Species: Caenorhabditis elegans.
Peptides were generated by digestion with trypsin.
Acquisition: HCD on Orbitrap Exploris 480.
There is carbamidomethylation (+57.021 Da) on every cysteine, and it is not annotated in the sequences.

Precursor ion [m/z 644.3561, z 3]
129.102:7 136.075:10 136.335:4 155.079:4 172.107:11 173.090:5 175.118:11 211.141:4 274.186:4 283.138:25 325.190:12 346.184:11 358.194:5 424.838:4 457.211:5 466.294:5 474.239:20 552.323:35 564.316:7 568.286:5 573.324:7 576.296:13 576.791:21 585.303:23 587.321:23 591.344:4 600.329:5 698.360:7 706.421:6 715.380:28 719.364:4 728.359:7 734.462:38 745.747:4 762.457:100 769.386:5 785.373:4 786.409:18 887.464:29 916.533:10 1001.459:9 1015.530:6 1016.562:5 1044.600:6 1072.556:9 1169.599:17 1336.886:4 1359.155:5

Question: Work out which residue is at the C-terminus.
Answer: Arginine, i.e. R.

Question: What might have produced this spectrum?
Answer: RPINAPLPGQTAQIQGNR
Match probability: 99%

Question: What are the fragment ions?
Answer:
int. PG: 155.079
int. TA: 173.090
y1: 175.118
int. NAP: 283.138
b6++: 325.190
y3: 346.184
y6++: 358.194
y4-NH3: 457.211
y4: 474.239
b5: 552.323
b11-H2O++: 564.316
b11++: 573.324
y11-H2O++: 576.296
y11-NH3++: 576.791
y11++: 585.303
y5: 587.321
b12-NH3++: 600.329
y6-NH3: 698.360
y6: 715.380
a7: 734.462
b7: 762.457
y7-NH3: 769.386
y7: 786.409
y8: 887.464
b9: 916.533
y9: 1015.530
b10: 1044.600
y10: 1072.556
y11: 1169.599

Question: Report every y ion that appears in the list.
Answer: y1, y3, y4, y5, y6, y7, y8, y9, y10 and y11.

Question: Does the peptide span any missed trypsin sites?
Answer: Missed cleavages: none.